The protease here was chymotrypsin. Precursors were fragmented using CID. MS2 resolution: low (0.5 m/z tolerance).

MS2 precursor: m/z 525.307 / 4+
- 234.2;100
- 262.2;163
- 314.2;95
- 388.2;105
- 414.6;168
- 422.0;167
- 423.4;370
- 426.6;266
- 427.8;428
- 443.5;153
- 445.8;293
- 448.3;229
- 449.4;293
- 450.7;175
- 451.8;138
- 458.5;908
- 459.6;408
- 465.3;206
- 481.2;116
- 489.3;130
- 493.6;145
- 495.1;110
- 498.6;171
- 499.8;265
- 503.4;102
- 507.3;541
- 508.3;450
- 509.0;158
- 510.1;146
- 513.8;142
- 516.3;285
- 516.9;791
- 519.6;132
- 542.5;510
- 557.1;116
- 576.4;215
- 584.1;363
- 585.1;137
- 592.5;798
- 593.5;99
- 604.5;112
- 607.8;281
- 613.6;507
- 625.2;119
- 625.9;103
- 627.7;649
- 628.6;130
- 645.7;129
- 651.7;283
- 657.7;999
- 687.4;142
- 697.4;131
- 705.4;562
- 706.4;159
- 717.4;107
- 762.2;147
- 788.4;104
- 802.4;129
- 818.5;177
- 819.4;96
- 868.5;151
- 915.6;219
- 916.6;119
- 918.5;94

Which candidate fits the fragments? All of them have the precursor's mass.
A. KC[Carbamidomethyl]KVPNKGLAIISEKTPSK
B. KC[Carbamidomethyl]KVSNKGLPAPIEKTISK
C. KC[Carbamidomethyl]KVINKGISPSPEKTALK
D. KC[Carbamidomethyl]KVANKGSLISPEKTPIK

B
Per candidate, the matched b and y ions number 10 for A, 25 for B, 7 for C and 11 for D.

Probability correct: 0.99
Fragment matches:
234.2: y2
448.3: y4
576.4: y5
705.4: y6
818.5: y7
915.6: y8
458.5: y8(2+)
542.5: y10(2+)
627.7: y12(2+)
657.7: y18(3+)
516.3: b4
717.4: b6
423.4: b7(2+)
557.1: b10(2+)
592.5: b11(2+)
427.8: b12(3+)
697.4: b13(2+)
762.2: b14(2+)
687.4: y6-H2O
706.4: y6 M+1
819.4: y7 M+1
916.6: y8 M+1